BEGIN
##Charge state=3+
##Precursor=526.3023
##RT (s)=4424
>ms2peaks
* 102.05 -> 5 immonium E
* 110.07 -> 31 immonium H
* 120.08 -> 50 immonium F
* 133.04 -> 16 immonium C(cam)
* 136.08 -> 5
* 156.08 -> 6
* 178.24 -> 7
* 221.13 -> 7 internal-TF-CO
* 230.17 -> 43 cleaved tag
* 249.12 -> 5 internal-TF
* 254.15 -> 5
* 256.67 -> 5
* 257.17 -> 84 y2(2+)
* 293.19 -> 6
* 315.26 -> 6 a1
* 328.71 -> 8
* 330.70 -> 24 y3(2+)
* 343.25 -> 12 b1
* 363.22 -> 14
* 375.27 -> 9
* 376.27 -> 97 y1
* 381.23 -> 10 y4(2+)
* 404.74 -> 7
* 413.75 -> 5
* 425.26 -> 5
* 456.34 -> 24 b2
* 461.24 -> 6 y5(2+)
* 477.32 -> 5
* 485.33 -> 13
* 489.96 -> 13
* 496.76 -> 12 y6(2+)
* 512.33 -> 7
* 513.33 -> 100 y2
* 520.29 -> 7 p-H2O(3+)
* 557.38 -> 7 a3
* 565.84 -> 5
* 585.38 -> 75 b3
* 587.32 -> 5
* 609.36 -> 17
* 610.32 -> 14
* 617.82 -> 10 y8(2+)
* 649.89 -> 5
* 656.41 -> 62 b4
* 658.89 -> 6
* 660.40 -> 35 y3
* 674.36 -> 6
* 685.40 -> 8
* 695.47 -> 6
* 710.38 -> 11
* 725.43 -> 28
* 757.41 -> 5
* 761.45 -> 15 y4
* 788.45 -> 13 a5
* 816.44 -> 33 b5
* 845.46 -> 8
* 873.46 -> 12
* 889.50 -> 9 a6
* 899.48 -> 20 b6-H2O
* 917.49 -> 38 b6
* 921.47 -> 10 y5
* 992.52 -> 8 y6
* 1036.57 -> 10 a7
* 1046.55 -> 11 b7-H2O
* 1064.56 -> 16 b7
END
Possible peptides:
* [+229.1629]-LLEAC[+57.0215]TFHK[+229.1629] (0.99)
Molecular formula: C66[13C]8H119N15[15N]2O18S | Explained intensity: 78% | Backbone bonds with an ion: 8 of 8 | Precursor neutral mass: 1575.885 Da

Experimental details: The sample was sourced from Felis catus. The proteins had been digested by trypsin. The instrument in this experiment was Orbitrap Fusion Lumos.